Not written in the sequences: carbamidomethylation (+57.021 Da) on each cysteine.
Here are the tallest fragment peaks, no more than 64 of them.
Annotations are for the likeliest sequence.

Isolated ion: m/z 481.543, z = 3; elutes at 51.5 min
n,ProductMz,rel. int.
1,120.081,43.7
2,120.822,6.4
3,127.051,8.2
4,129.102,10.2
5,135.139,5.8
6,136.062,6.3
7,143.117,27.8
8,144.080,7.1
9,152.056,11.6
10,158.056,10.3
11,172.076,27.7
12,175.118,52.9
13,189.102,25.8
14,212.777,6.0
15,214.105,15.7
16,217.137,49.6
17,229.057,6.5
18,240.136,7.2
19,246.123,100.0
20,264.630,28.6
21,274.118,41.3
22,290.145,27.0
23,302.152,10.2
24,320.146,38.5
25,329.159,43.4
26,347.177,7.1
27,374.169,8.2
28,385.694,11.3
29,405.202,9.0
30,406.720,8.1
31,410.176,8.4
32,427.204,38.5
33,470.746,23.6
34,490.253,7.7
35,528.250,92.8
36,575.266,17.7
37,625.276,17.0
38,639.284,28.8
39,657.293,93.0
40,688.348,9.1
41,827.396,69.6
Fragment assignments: y(1) (175.118) | y(2) (290.145) | y(3) (427.204) | y(3)^2 (214.105) | y(4) (528.250) | y(4)^2 (264.630) | y(5) (657.293) | y(6)^2 (385.694) | y(7) (827.396) | y(8)^2 (470.746) | y(3)-17 (410.176) | y(5)-18 (639.284) | y(5)-18^2 (320.146) | y(7)-18^2 (405.202) | b(2)-98 (127.051) | b(3)-98 (274.118) | b(6)-98 (575.266) | b(7)-98 (688.348) | internal-MLG (302.152) | Imm-F (120.081)
Call: GS[Phospho]FMLGLETHDR
Reliability: very strong, 99%
Runners-up: n/a
Molecular formula: C58H92N17O22PS; Calculated mass: 1441.6061 Da; Explained intensity: 63%; Backbone bonds with an ion: 8 of 11; Source protein: COP9 signalosome complex subunit 5 (COPS5, Q92905); Position in protein: 283-294

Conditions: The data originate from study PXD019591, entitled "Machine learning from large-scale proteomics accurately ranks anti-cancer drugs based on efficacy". The origin of the sample is Homo sapiens. Sample conditions: material: cancer cell line. Proteins were subjected to digestion with trypsin. Spectrometer: Q Exactive Plus.